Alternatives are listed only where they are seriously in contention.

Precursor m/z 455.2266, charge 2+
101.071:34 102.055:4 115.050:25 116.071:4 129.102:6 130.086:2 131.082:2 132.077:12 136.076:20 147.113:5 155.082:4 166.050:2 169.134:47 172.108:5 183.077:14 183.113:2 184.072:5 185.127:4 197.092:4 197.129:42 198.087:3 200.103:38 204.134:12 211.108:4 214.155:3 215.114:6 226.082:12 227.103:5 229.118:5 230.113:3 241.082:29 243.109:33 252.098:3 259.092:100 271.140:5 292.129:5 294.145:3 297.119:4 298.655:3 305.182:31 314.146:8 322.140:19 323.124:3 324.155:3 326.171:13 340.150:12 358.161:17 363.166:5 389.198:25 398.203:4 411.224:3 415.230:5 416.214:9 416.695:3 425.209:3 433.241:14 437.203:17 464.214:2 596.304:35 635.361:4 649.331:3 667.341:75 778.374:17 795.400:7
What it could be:
- [Carbamyl]-AQAYQTGK (firm, 99%)
Theoretical neutral mass: 908.4352 Da
Precursor error: +3.8 ppm
Matched intensity: 53%
Bonds covered: 7 of 7
Order not fixed by the main ion series: none
Fragment annotation:
- Imm-Q, 101.071
- b1, 115.050
- y1-H2O, 129.102
- y1-NH3, 130.086
- Imm-Y, 136.076
- y1, 147.113
- internal QA-CO, 172.108
- internal QA, 200.103
- y2, 204.134
- a2, 215.114
- b2-NH3, 226.082
- internal QT, 230.113
- b2, 243.109
- internal YQ, 292.129
- b3-NH3, 297.119
- y5 2+, 298.655
- y3, 305.182
- b3, 314.146
- internal QAY, 363.166
- y7-H2O 2+, 389.198
- y7 2+, 398.203
- y4-H2O, 415.230
- y4-NH3, 416.214
- y4, 433.241
- internal AYQT, 464.214
- y5, 596.304
- y6-H2O, 649.331
- y6, 667.341
- y7-NH3, 778.374
- y7, 795.400

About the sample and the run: The sample is from Homo sapiens. Experimental condition: material: cells; strain: 143B.TK- and its rho0 derivative (mixed); method: SILAC labelling, Q Exactive; silac mix: rho0 cells versus parental 143B.TK- cells. Enzymatic digestion was performed using trypsin. The fragmentation method was HCD.